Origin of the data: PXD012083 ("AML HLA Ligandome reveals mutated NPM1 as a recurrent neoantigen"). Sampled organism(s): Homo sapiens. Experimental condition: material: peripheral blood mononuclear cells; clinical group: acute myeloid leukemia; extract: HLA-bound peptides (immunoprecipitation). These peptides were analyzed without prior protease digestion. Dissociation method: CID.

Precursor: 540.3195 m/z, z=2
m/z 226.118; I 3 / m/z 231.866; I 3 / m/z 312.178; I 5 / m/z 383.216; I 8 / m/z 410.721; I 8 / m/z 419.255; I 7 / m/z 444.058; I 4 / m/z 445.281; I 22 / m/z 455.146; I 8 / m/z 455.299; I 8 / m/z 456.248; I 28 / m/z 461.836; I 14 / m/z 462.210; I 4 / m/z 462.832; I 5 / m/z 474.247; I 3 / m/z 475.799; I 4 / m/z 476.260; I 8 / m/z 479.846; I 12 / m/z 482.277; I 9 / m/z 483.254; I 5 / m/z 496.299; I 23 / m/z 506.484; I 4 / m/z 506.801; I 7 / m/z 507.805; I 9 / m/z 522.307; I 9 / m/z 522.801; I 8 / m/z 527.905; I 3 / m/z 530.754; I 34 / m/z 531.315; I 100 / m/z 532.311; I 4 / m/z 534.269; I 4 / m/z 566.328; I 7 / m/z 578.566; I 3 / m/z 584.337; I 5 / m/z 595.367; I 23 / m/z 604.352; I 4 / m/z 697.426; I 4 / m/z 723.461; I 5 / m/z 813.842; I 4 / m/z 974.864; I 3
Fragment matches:
312.18  y2
383.22  y3
419.26  y7^2
455.30  int. LNKV
475.80  y8^2
496.30  y4
531.32  prec-H2O^2
566.33  b5-H2O
584.34  b5
595.37  y5
697.43  b6
723.46  y6
Suggested sequence: ELNKVLAHR - near certain, 99%
Modifications: none
Error: -0.3 ppm
Explained intensity: 46%
Cleavages seen: 7 of 8
Neutral mass: 1078.624 Da
Order taken from the database: H8-R9